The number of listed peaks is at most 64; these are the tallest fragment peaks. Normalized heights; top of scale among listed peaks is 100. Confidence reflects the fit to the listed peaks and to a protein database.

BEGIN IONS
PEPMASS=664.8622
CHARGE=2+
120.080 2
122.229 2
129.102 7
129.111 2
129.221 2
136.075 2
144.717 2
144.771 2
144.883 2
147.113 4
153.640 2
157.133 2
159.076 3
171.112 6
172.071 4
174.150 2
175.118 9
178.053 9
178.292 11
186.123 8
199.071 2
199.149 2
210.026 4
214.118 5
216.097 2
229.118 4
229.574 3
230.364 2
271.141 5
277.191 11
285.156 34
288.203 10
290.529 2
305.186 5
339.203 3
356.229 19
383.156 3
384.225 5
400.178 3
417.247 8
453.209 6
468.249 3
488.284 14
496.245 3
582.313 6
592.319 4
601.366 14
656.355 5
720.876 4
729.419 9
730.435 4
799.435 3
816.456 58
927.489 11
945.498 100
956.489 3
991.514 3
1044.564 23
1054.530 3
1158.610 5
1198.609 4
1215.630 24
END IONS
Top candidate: IGNVESQLAEIR (near certain)
Elemental formula: C56H97N17O20; Calculated monoisotopic mass: 1327.7096 Da; Intensity explained: 75%; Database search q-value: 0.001; Cleavage: one end was not made by the enzyme
Explained peaks: 945.498 [y8], 816.456 [y7], 285.156 [b3], 1215.630 [y11], 1044.564 [y9], 356.229 [a4], 488.284 [y4], 601.366 [y5], 927.489 [y8-H2O], 288.203 [y2], 175.118 [y1], 729.419 [y6], 417.247 [y3], 186.123 [internal NV-CO], 171.112 [b2], 656.355 [p-NH3 2+], 384.225 [b4], 214.118 [internal NV], 271.141 [internal GNV], 1158.610 [y10], 172.071 [internal GN], 229.118 [internal VE], 1198.609 [y11-NH3], 799.435 [y7-NH3], 496.245 [b5-NH3], 216.097 [internal SQ]

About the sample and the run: The specimen is from Mus musculus. Sample conditions: strain: GC-1 spermatogonial cell line; material: cell lysate; extract: anti-Flag immunoprecipitation, in-gel digest. Protease for the digest: trypsin. What were the spectra measured on? Orbitrap Fusion Lumos. Where isotope peaks gave a fragment's charge, it was converted to its singly charged m/z.